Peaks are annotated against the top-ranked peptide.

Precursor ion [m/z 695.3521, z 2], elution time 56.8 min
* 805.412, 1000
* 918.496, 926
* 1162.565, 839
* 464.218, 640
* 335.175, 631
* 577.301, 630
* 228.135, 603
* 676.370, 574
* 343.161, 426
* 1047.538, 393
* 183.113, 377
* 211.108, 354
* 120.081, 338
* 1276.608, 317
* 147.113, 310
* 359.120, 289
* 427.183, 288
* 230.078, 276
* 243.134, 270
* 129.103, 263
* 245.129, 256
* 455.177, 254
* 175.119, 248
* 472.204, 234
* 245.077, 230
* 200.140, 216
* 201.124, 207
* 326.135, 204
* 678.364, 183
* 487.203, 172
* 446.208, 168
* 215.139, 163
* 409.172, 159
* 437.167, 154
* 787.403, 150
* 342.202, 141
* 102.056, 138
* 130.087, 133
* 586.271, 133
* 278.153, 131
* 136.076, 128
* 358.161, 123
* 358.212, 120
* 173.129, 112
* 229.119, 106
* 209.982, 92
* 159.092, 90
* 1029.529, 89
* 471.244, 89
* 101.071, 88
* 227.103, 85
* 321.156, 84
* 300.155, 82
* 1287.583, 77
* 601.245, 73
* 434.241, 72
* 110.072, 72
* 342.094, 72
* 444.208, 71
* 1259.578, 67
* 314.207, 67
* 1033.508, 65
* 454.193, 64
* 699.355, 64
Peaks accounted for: 147.113 is y1+ +K; 278.153 is y2+ +M; 335.175 is y3+ +G; 464.218 is y4+ +E; 577.301 is y5+ +I; 676.370 is y6+ +V; 805.412 is y7+ +E; 918.496 is y8+ +L; 1047.538 is y9+ +E; 1162.565 is y10+ +D; 1276.608 is y11+ +N; 228.135 is b2+ +LN; 343.161 is b3+ +D; 472.204 is b4+ +E; 129.103 is y1-H2O+; 130.087 is y1-NH3+; 446.208 is y4-H2O+; 787.403 is y7-H2O+; 1029.529 is y9-H2O+; 1259.578 is y11-NH3+; 211.108 is b2-NH3+; 326.135 is b3-NH3+; 454.193 is b4-H2O+; 455.177 is b4-NH3+; 200.140 is a2+; 444.208 is a4+; 201.124 is int. EV-CO; 215.139 is int. EL-CO; 229.119 is int. EV; 230.078 is int. ND; 243.134 is int. EL; 245.077 is int. DE; 300.155 is int. IEG; 342.202 is int. LEV; 358.161 is int. DEL; 359.120 is int. NDE; 471.244 is int. ELEV; 487.203 is int. DELE; 102.056 is Imm-E
Candidates, best first:
  LNDELEVIEGMK (99%)
Modifications: none | Calculated monoisotopic mass: 1388.6857 Da | Precursor mass error: +2.8 ppm | Explained intensity: 77% | Backbone bonds with an ion: 11 of 11 | Protein: 60 kDa heat shock protein, mitochondrial-like (LOC116296731, A0A6P8HZE9) | Position in protein: 216-227 | Specificity: one end was not made by the enzyme | Order taken from the database: none

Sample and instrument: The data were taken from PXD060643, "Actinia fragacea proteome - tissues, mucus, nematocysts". This sample is of Actinia fragacea origin. SDT lysis with sonication (tissues homogenised), FASP with trypsin digestion, C18 desalting; nano-LC-MS/MS on PepMap C18 column, Q Exactive HF, positive mode, data-dependent top-15 acquisition. Sample details: extract: SDT buffer protein extract, trypsin digest. Protein cleavage by trypsin. Recorded with HCD fragmentation (instrument: Q Exactive HF).